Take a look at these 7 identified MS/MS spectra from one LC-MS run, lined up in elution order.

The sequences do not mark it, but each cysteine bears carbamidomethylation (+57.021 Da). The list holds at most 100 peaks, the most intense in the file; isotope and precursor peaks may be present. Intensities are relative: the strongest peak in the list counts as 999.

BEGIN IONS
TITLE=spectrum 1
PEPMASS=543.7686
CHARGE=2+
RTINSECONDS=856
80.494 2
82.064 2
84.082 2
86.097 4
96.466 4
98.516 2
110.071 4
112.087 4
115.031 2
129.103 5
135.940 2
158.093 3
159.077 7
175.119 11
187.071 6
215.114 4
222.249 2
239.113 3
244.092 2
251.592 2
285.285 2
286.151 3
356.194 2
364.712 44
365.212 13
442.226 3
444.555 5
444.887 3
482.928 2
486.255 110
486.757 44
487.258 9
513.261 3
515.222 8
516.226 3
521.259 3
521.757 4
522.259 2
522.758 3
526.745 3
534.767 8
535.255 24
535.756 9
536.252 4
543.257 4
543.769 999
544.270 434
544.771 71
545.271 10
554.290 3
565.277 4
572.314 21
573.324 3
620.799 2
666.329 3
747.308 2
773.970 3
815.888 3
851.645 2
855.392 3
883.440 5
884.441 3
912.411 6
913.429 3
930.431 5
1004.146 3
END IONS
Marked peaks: [(175.119, "y1 +R"), (572.314, "y6"), (364.712, "y7^2+ +R"), (486.255, "y10^2+ +AGD"), (187.071, "b2 +DA"), (244.092, "b3 +G"), (515.222, "b5 +DR"), (855.392, "b9"), (912.411, "b10 +G"), (158.093, "y1-NH3"), (215.114, "y2-NH3"), (286.151, "y3-NH3"), (356.194, "y7-NH3^2+"), (883.440, "y9-NH3"), (442.226, "y9-NH3^2+"), (159.077, "a2"), (534.767, "parent-H2O^2+"), (535.255, "parent-NH3^2+"), (543.769, "parent^2+"), (112.087, "imm. R-NH3"), (365.212, "y7^2+ iso1"), (486.757, "y10^2+ iso1"), (487.258, "y10^2+ iso2"), (516.226, "b5 iso1"), (535.756, "parent-NH3^2+ iso1"), (544.270, "parent^2+ iso1"), (544.771, "parent^2+ iso2"), (545.271, "parent^2+ iso3"), (884.441, "y9-NH3 iso1")]
Best match: DAGDRPTAAGR (confident)
Matched intensity: 94% | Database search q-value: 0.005 | Residues the ladder does not order: P6-A9

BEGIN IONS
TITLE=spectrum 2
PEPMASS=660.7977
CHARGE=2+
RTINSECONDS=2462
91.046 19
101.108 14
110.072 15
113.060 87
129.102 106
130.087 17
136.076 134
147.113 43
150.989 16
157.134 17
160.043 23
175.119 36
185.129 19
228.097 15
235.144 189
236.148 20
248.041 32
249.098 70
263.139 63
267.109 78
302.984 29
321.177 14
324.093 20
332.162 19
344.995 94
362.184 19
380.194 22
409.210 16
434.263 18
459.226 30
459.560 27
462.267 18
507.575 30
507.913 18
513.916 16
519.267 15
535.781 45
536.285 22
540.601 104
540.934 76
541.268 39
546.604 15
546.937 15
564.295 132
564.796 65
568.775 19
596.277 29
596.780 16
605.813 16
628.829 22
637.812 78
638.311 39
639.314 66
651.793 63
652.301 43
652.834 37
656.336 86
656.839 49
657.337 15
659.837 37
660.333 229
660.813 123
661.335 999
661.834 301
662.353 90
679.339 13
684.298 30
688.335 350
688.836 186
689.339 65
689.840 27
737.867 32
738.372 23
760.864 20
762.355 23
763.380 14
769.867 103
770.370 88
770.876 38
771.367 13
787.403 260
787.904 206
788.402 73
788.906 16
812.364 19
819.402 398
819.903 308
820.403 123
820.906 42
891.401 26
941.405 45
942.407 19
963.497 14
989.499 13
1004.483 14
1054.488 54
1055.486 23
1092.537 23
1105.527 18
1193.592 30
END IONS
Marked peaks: [(147.113, "y1 +K"), (409.210, "y3 +FD"), (684.298, "y6 +GSM"), (812.364, "y7 +Q"), (941.405, "y8 +E"), (1054.488, "y9 +I"), (596.277, "y10^2+ +H"), (267.109, "b2 +EH"), (380.194, "b3 +I"), (129.102, "y1-H2O"), (130.087, "y1-NH3"), (249.098, "b2-H2O"), (362.184, "b3-H2O"), (651.793, "parent-H2O^2+"), (101.108, "imm. K"), (110.072, "imm. H"), (596.780, "y10^2+ iso1"), (652.301, "parent-H2O^2+ iso1"), (942.407, "y8 iso1"), (1055.486, "y9 iso1")]
Best match: EHIEQGSMFDK (fairly confident)
Matched intensity: 11% | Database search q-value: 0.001 | Residues the ladder does not order: G6-M8, F9-D10

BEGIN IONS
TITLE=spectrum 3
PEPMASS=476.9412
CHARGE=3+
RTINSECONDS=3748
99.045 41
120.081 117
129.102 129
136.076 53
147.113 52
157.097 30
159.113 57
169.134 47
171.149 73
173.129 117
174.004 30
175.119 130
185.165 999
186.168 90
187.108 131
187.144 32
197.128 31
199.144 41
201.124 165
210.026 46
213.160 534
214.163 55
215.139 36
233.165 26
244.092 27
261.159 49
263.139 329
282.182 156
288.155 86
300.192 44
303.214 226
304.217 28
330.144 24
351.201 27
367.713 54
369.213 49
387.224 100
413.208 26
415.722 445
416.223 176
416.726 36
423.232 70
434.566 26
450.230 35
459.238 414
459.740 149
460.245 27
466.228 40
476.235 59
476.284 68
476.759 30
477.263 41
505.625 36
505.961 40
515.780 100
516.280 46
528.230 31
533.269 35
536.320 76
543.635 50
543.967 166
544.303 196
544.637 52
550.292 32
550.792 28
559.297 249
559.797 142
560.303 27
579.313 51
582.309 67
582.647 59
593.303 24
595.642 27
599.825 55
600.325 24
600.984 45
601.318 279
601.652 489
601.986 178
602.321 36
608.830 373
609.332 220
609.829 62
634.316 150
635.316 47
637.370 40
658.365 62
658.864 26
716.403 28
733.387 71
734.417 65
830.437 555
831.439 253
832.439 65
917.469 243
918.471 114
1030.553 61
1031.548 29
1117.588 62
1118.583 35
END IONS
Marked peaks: [(175.119, "y1 +R"), (303.214, "y2 +K"), (533.269, "y4 +DD"), (634.316, "y5 +T"), (733.387, "y6 +V"), (830.437, "y7 +P"), (415.722, "y7^2+"), (917.469, "y8 +S"), (459.238, "y8^2+"), (1030.553, "y9 +L"), (515.780, "y9^2+"), (1117.588, "y10 +S"), (559.297, "y10^2+"), (608.830, "y11^2+ +V"), (658.365, "y12^2+ +V"), (213.160, "b2 +IV"), (450.230, "y8-H2O^2+"), (550.292, "y10-H2O^2+"), (599.825, "y11-H2O^2+"), (185.165, "a2"), (159.113, "int(VS-CO)"), (169.134, "int(PV-CO)"), (171.149, "int(VV-CO)"), (173.129, "int(SL-CO)"), (187.108, "int(VS)"), (197.128, "int(PV)"), (199.144, "int(VV)"), (201.124, "int(SL)"), (282.182, "int(VSL-H2O)"), (288.155, "int(SLS)"), (300.192, "int(VSL)"), (387.224, "int(VSLS)"), (528.230, "int(PVTDD)"), (186.168, "a2 iso1"), (214.163, "b2 iso1"), (304.217, "y2 iso1"), (416.223, "y7^2+ iso1"), (416.726, "y7^2+ iso2"), (459.740, "y8^2+ iso1"), (460.245, "y8^2+ iso2"), (516.280, "y9^2+ iso1"), (550.792, "y10-H2O^2+ iso1"), (559.797, "y10^2+ iso1"), (560.303, "y10^2+ iso2"), (600.325, "y11-H2O^2+ iso1"), (609.332, "y11^2+ iso1"), (609.829, "y11^2+ iso2"), (635.316, "y5 iso1"), (658.864, "y12^2+ iso1"), (831.439, "y7 iso1"), (832.439, "y7 iso2"), (918.471, "y8 iso1"), (1031.548, "y9 iso1"), (1118.583, "y10 iso1")]
Best match: IVVSLSPVTDDKR (confident)
Matched intensity: 68% | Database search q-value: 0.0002 | Residues the ladder does not order: none

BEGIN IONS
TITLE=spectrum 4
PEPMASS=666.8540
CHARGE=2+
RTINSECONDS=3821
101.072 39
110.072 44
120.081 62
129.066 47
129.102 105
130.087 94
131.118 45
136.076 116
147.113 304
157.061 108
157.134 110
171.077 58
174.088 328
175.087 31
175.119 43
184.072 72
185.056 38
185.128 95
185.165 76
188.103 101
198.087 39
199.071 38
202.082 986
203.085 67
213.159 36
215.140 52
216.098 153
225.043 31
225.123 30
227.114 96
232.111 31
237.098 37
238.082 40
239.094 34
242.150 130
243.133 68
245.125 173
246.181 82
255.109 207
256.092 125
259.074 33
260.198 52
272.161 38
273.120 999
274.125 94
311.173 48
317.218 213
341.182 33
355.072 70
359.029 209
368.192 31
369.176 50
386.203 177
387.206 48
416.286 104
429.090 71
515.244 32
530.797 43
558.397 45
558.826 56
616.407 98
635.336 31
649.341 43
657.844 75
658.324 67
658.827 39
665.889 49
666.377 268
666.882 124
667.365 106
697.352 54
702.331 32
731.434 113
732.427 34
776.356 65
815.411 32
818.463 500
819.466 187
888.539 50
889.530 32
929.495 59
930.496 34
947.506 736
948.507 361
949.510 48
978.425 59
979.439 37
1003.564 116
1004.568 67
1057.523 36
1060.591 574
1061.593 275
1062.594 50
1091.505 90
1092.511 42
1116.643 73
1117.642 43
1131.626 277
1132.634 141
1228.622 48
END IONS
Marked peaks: [(147.113, "y1 +K"), (246.181, "y2 +V"), (317.218, "y3 +A"), (416.286, "y4 +V"), (616.407, "y6 +SL"), (731.434, "y7 +D"), (818.463, "y8 +S"), (947.506, "y9 +E"), (1060.591, "y10 +L"), (530.797, "y10^2+"), (1131.626, "y11 +A"), (202.082, "b2 +NS"), (273.120, "b3 +A"), (386.203, "b4 +L"), (515.244, "b5 +E"), (129.102, "y1-H2O"), (130.087, "y1-NH3"), (929.495, "y9-H2O"), (184.072, "b2-H2O"), (185.056, "b2-NH3"), (255.109, "b3-H2O"), (256.092, "b3-NH3"), (368.192, "b4-H2O"), (369.176, "b4-NH3"), (174.088, "a2"), (245.125, "a3"), (657.844, "parent-H2O^2+"), (157.134, "int(AL-CO)"), (185.128, "int(AL)"), (185.165, "int(LV-CO)"), (213.159, "int(LV)"), (215.140, "int(LE-CO)"), (225.123, "int(LE-H2O)"), (243.133, "int(LE)"), (272.161, "int(SAL)"), (203.085, "b2 iso1"), (274.125, "b3 iso1"), (387.206, "b4 iso1"), (819.466, "y8 iso1"), (930.496, "y9-H2O iso1"), (948.507, "y9 iso1"), (949.510, "y9 iso2"), (1061.593, "y10 iso1"), (1062.594, "y10 iso2"), (1132.634, "y11 iso1")]
Best match: NSALESDSLVAVK (confident)
Matched intensity: 70% | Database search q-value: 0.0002 | Residues the ladder does not order: N1-S2, S8-L9

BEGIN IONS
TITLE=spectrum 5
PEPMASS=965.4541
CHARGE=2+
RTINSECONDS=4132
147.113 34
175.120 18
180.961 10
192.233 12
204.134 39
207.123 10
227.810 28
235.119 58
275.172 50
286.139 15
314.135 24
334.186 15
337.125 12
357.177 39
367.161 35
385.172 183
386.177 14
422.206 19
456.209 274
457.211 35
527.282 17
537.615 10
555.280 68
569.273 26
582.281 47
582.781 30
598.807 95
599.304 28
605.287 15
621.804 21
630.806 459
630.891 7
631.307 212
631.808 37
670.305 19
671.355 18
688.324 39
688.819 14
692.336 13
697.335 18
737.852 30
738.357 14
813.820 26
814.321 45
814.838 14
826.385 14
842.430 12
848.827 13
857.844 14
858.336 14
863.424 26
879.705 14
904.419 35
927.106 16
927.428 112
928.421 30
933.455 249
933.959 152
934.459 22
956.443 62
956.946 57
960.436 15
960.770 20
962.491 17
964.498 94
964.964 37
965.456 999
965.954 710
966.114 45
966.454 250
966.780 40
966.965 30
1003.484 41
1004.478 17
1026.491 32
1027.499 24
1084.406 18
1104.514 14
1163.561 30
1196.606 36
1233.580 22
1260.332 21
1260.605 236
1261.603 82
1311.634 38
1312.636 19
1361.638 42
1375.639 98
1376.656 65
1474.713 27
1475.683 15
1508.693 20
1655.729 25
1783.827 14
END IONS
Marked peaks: [(147.113, "y1 +K"), (204.134, "y2 +G"), (275.172, "y3 +A"), (422.206, "y4 +M(ox)"), (569.273, "y5 +F"), (697.335, "y6 +Q"), (826.385, "y7 +E"), (927.428, "y8 +T"), (1026.491, "y9 +V"), (1163.561, "y10 +H"), (582.281, "y10^2+"), (1260.605, "y11 +P"), (630.806, "y11^2+"), (1375.639, "y12 +D"), (688.324, "y12^2+"), (1474.713, "y13 +V"), (737.852, "y13^2+"), (314.135, "b3 +(pyro)-QTT"), (385.172, "b4 +A"), (456.209, "b5 +A"), (555.280, "b6 +V"), (670.305, "b7 +D"), (904.419, "b9 +PH"), (1003.484, "b10 +V"), (1233.580, "b12 +TE"), (1361.638, "b13 +Q"), (1508.693, "b14 +F"), (1655.729, "b15 +M(ox)"), (1783.827, "b17 +AG"), (863.424, "y8-CH4SO"), (962.491, "y9-CH4SO"), (1196.606, "y11-CH4SO"), (598.807, "y11-CH4SO^2+"), (621.804, "y11-H2O^2+"), (1311.634, "y12-CH4SO"), (367.161, "b4-H2O"), (286.139, "a3"), (357.177, "a4"), (527.282, "a6"), (933.455, "parent-CH4SO^2+"), (956.443, "parent-H2O^2+"), (965.456, "parent^2+"), (207.123, "int(PH-CO)"), (235.119, "int(PH)"), (334.186, "int(PHV)"), (692.336, "int(PHVTEQ)"), (386.177, "b4 iso1"), (457.211, "b5 iso1"), (582.781, "y10^2+ iso1"), (599.304, "y11-CH4SO^2+ iso1"), (631.307, "y11^2+ iso1"), (631.808, "y11^2+ iso2"), (688.819, "y12^2+ iso1"), (738.357, "y13^2+ iso1"), (933.959, "parent-CH4SO^2+ iso1"), (934.459, "parent-CH4SO^2+ iso2"), (956.946, "parent-H2O^2+ iso1"), (965.954, "parent^2+ iso1"), (966.454, "parent^2+ iso2"), (1027.499, "y9 iso1"), (1261.603, "y11 iso1"), (1312.636, "y12-CH4SO iso1")]
Best match: (pyro)-QTTAAVDPHVTEQFM(ox)AGK (confident)
Matched intensity: 88% | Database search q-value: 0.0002 | Residues the ladder does not order: Q1-T3

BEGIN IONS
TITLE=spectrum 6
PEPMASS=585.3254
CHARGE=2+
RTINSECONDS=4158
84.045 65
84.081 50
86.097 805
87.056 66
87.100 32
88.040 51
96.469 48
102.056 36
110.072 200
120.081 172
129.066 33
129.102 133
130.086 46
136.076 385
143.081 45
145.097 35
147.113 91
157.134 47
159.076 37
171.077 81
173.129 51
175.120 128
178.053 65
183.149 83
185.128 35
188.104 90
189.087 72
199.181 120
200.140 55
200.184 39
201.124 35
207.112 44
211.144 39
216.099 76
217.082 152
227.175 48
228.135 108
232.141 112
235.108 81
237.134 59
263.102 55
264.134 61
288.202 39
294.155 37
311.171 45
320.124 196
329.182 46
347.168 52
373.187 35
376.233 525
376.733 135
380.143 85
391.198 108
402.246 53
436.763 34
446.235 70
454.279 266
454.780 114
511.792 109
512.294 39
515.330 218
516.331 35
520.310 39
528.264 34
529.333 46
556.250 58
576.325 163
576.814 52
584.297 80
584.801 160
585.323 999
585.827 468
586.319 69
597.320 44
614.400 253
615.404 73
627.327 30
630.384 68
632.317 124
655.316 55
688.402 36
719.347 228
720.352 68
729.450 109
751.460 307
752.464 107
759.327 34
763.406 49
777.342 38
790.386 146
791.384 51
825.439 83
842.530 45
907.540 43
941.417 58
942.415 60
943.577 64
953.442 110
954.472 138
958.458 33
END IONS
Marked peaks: [(175.120, "y1 +R"), (288.202, "y2 +L"), (402.246, "y3 +N"), (515.330, "y4 +I"), (614.400, "y5 +V"), (751.460, "y6 +H"), (376.233, "y6^2+"), (907.540, "y8 +GV"), (454.279, "y8^2+"), (511.792, "y9^2+ +D"), (263.102, "b2 +FD"), (320.124, "b3 +G"), (556.250, "b5 +VH"), (655.316, "b6 +V"), (235.108, "a2"), (627.327, "a6"), (576.325, "parent-H2O^2+"), (576.814, "parent-NH3^2+"), (585.323, "parent^2+"), (237.134, "int(VH)"), (294.155, "int(GVH)"), (86.097, "imm. L/I"), (87.056, "imm. N"), (88.040, "imm. D"), (110.072, "imm. H"), (120.081, "imm. F"), (87.100, "imm. L/I iso1"), (376.733, "y6^2+ iso1"), (454.780, "y8^2+ iso1"), (512.294, "y9^2+ iso1"), (516.331, "y4 iso1"), (585.827, "parent^2+ iso1"), (615.404, "y5 iso1"), (752.464, "y6 iso1")]
Best match: FDGVHVINLR (confident)
Matched intensity: 55% | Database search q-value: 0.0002 | Residues the ladder does not order: none
Probable co-eluting peptide: INTLVTPLATK/2 at m/z 585.86, with y1 147.113, b2 228.135, b3 329.182, y5 529.333, y6 630.384, y7 729.450, y8 842.530, y9 943.577

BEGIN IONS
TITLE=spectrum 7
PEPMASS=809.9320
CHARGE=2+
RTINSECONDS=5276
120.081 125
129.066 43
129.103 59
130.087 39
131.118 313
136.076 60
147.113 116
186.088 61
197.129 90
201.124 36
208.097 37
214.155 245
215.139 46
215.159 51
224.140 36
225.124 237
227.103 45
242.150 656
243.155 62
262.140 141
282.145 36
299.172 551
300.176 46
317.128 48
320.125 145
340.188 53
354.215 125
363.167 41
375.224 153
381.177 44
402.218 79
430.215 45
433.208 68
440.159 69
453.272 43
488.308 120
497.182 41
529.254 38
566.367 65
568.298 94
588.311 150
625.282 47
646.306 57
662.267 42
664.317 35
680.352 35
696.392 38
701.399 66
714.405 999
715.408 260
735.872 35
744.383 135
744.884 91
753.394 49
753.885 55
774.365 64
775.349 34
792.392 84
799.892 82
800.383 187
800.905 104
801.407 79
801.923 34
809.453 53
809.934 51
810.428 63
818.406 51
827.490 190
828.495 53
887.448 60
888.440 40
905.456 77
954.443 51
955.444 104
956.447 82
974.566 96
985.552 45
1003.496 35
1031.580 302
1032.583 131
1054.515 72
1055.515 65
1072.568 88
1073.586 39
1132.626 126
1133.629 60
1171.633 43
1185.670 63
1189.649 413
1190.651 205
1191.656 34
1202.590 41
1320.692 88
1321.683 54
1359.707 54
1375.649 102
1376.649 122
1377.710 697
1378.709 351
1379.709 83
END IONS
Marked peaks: [(147.113, "y1 +K"), (262.140, "y2 +D"), (375.224, "y3 +L"), (488.308, "y4 +I"), (714.405, "y6 +PE"), (827.490, "y7 +I"), (974.566, "y8 +F"), (1031.580, "y9 +G"), (1132.626, "y10 +T"), (1189.649, "y11 +G"), (1320.692, "y12 +M"), (1377.710, "y13 +G"), (753.394, "y14^2+ +Q"), (242.150, "b2 +IQ"), (299.172, "b3 +G"), (430.215, "b4 +M"), (905.456, "b9"), (129.103, "y1-H2O"), (130.087, "y1-NH3"), (696.392, "y6-H2O"), (1171.633, "y11-H2O"), (1359.707, "y13-H2O"), (680.352, "y13-H2O^2+"), (744.383, "y14-H2O^2+"), (224.140, "b2-H2O"), (225.124, "b2-NH3"), (282.145, "b3-NH3"), (774.365, "b8-H2O"), (775.349, "b8-NH3"), (887.448, "b9-H2O"), (214.155, "a2"), (402.218, "a4"), (809.934, "parent^2+"), (186.088, "int(QG)"), (227.103, "int(PE)"), (317.128, "int(QGM)"), (340.188, "int(IPE)"), (363.167, "int(GTGF)"), (453.272, "int(IPEI)"), (568.298, "int(PEILD)"), (120.081, "imm. F"), (215.159, "a2 iso1"), (243.155, "b2 iso1"), (300.176, "b3 iso1"), (715.408, "y6 iso1"), (744.884, "y14-H2O^2+ iso1"), (810.428, "parent^2+ iso1"), (828.495, "y7 iso1"), (1032.583, "y9 iso1"), (1133.629, "y10 iso1"), (1190.651, "y11 iso1"), (1191.656, "y11 iso2"), (1378.709, "y13 iso1"), (1379.709, "y13 iso2")]
Best match: IQGMGTGFIPEILDK (confident)
Matched intensity: 70% | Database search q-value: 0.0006 | Residues the ladder does not order: P10-E11

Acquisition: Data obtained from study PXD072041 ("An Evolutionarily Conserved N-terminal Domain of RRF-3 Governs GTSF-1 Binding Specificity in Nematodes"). The study's record names Caenorhabditis briggsae and Pristionchus pacificus. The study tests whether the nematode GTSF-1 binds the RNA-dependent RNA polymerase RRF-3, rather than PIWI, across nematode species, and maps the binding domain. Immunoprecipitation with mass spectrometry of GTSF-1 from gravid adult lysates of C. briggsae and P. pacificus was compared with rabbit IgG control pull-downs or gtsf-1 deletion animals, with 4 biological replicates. Conditions of this sample: material: whole animals (gravid adults); genotype: wild type; treatment: IgG control (rabbit IgG); time: adult; extract: immunoprecipitation. The proteins had been digested by trypsin. Instrument: Q Exactive Plus; fragmentation: HCD.